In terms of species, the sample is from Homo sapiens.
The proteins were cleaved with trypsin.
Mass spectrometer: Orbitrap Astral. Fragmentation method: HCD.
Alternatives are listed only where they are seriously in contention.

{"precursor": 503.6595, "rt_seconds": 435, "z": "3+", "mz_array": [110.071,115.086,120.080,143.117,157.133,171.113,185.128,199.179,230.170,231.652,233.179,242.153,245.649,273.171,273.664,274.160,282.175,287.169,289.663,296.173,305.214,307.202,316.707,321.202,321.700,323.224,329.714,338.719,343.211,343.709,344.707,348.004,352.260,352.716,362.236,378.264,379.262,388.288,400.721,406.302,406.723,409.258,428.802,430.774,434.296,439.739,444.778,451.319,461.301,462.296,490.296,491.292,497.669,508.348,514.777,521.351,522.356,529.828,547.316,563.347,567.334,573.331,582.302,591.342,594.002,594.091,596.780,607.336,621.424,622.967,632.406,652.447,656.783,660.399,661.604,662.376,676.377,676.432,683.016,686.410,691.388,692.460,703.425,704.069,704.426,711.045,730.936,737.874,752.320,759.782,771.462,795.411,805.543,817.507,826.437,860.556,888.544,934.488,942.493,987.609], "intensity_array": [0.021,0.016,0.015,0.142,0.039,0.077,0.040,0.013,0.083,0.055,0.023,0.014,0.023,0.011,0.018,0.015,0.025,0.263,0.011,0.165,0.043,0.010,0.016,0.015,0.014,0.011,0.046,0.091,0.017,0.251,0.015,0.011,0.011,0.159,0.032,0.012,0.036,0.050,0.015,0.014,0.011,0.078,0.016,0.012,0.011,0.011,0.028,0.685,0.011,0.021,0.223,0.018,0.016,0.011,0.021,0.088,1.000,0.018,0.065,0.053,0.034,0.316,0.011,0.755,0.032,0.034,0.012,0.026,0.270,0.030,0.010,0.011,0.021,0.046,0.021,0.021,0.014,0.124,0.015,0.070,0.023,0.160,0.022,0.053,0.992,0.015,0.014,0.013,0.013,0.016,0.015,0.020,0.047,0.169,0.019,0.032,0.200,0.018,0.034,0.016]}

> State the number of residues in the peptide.
Length: 9 residues.

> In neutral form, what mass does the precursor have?
1507.957 Da, from (m/z − 1.00728) × 3.

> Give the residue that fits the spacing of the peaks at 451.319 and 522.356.
Difference 71.037, in line with alanine (A) (residue mass 71.037).

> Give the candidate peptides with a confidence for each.
(tmtpro)-GQTLLAVAK(tmtpro)
P(correct): 0.99

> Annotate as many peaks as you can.
143.117	AV-CO internal
157.133	LA-CO internal
171.113	AV internal
185.128	LA internal
305.214	intact tag
362.236	b(1)
434.296	y(1)-NH3
451.319	y(1)
462.296	a(2)
490.296	b(2)
522.356	y(2)
563.347	a(3)
573.331	b(3)-H2O
591.342	b(3)
621.424	y(3)
676.432	a(4)
686.410	b(4)-H2O
692.460	y(4)
704.426	b(4)
805.543	y(5)
817.507	b(5)
860.556	a(6)
888.544	b(6)
987.609	b(7)